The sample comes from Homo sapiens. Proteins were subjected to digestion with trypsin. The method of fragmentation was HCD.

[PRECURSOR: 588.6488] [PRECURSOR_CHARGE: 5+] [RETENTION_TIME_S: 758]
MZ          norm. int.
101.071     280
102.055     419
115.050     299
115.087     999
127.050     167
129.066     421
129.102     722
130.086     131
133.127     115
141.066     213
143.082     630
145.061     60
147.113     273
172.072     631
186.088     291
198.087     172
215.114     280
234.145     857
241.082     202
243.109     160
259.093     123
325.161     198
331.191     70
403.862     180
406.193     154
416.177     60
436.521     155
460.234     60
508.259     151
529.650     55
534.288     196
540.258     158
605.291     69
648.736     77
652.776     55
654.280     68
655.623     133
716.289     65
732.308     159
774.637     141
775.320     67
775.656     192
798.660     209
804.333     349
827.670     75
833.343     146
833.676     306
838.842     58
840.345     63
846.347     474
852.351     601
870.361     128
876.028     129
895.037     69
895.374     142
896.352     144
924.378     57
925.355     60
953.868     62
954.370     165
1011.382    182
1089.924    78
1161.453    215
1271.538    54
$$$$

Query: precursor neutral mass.
2938.208 Da, the result of (m/z minus 1.00728) times 5.

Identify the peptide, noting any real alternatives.
AAGGGAGSSEDDAQSRRDEQDDDDKGDSK
Est. probability: 99%
Competing matches: none found

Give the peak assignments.
imm Q at 101.071; imm E at 102.055; a2 at 115.087; y1-18 at 129.102; y1-17 at 130.086; b2 at 143.082; y1 at 147.113; int. GGG at 172.072; int. AGG at 186.088; y2 at 234.145; int. AGGG at 243.109; y6^2 at 325.161; y4 at 406.193; int. DDKG at 416.177; y5 at 534.288; y17^3 at 655.623; y19^3 at 732.308; y20^3 at 775.320; y21^3 at 804.333; y22^3 at 833.343; y22^3 iso1 at 833.676; y23^3 at 852.351; y24^3 at 876.028; y25^3 at 895.037; y25^3 iso1 at 895.374